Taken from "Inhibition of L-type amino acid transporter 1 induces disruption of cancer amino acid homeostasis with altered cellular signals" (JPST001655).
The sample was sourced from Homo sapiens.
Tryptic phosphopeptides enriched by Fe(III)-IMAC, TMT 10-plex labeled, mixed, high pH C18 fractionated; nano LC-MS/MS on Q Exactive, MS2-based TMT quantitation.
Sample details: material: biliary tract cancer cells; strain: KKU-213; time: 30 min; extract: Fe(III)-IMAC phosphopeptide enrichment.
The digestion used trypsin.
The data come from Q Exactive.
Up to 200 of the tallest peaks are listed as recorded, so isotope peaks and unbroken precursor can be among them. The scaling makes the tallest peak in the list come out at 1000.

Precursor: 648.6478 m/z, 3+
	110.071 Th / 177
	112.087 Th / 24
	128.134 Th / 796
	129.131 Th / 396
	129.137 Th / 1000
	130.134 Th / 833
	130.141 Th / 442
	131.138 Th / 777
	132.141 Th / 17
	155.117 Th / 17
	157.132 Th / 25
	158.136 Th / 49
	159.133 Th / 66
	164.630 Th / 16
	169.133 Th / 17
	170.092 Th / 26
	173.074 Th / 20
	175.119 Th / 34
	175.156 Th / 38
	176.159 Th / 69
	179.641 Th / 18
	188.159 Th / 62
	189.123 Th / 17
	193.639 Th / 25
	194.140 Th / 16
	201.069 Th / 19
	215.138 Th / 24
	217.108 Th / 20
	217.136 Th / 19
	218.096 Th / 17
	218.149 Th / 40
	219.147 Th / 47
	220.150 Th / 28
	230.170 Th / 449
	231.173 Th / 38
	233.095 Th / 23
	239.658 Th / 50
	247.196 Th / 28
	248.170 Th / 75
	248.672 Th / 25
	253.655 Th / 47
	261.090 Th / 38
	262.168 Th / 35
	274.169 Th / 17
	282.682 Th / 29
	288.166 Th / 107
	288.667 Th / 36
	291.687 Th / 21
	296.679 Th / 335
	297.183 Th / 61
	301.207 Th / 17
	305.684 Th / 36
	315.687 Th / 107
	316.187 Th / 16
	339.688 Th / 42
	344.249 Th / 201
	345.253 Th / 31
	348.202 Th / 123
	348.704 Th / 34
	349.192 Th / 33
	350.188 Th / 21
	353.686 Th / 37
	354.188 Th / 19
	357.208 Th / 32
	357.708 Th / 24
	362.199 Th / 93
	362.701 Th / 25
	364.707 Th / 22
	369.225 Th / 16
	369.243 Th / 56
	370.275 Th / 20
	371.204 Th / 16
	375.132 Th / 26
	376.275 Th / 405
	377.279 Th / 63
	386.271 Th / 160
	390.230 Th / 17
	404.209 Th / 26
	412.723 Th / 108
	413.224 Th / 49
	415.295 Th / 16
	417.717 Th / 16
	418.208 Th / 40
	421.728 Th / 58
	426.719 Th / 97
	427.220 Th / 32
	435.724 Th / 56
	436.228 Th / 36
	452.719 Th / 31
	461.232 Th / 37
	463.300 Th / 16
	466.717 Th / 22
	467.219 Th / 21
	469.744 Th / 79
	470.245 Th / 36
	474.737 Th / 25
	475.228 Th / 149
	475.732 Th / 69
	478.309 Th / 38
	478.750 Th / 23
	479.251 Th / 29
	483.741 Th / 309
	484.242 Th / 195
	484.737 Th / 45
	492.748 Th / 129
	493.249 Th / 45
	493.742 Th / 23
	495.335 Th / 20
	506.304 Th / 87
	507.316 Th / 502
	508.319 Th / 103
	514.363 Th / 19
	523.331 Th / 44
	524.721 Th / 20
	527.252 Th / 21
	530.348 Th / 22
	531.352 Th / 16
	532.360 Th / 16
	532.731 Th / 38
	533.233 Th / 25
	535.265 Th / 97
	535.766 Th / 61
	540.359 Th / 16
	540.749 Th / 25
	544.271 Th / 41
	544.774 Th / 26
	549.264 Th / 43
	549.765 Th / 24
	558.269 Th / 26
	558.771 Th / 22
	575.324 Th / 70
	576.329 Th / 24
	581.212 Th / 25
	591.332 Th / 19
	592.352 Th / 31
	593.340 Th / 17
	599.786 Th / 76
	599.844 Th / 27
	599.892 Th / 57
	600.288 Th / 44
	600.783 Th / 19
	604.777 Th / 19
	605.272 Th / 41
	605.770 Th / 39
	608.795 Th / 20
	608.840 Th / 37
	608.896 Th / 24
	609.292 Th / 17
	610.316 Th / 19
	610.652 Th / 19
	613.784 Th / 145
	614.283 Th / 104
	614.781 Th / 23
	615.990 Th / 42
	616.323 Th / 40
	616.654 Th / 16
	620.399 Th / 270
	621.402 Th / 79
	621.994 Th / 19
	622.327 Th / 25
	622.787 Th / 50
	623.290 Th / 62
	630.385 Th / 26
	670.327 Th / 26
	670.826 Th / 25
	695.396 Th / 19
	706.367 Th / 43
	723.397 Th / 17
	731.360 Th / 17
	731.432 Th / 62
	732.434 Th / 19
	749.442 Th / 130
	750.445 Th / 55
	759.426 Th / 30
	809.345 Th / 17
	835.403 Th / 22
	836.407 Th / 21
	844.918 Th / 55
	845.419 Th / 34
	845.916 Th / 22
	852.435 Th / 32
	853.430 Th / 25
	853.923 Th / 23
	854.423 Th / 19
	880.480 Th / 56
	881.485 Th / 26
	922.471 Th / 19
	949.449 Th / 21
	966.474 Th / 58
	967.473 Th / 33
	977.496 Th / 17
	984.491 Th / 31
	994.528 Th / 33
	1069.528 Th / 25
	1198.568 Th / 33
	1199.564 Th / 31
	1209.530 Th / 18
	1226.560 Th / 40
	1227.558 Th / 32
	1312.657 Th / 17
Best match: (+229.16)-RHS(+79.97)MENMELMK(+229.16), very high, 99%
Calculated mass: 1942.9234 Da
Mass error: -0.9 ppm
Organism: Homo sapiens
Observed mass: 1942.922 Da
Residues the ladder does not order: S3-E5
Identified fragments: imm(H) 110.071 | imm(R-NH3) 112.087 | reporter ion 128.134 | reporter ion 129.131 | reporter ion 129.137 | reporter ion 130.134 | reporter ion 130.141 | reporter ion 131.138 | reporter ion iso1 132.141 | b1++ 193.639 | tag ion 230.170 | tag ion iso1 231.173 | int. ME-CO 233.095 | b2-NH3++ 253.655 | int. ME 261.090 | b2++ 262.168 | b3-H3PO4++ 296.679 | b3-H3PO4++ iso1 297.183 | b4-H3PO4++ 362.199 | b4-H3PO4++ iso1 362.701 | int. MEN 375.132 | y1 376.275 | y1 iso1 377.279 | b1 386.271 | b5-H3PO4++ 426.719 | b5-H3PO4++ iso1 427.220 | b6-H3PO4++ 483.741 | b6-H3PO4++ iso1 484.242 | a2 495.335 | b2-NH3 506.304 | y2 507.316 | y2 iso1 508.319 | b2 523.331 | b6++ 532.731 | b6++ iso1 533.233 | b7-H3PO4++ 549.264 | b7-H3PO4++ iso1 549.765 | b3-H3PO4 592.352 | b8-H3PO4++ 613.784 | b8-H3PO4++ iso1 614.283 | b8-H3PO4++ iso2 614.781 | precursor-H3PO4+++ 615.990 | precursor-H3PO4+++ iso1 616.323 | precursor-H3PO4+++ iso2 616.654 | y3 620.399 | y3 iso1 621.402 | b9-H3PO4++ 670.327 | b9-H3PO4++ iso1 670.826 | b4-H3PO4 723.397 | y4-H2O 731.432 | y4-H2O iso1 732.434 | y4 749.442 | y4 iso1 750.445 | b5-H3PO4 852.435 | y5 880.480 | y5 iso1 881.485 | b6-H3PO4 966.474 | b6-H3PO4 iso1 967.473 | y6-NH3 977.496 | y6 994.528 | b8-H3PO4 1226.560 | b8-H3PO4 iso1 1227.558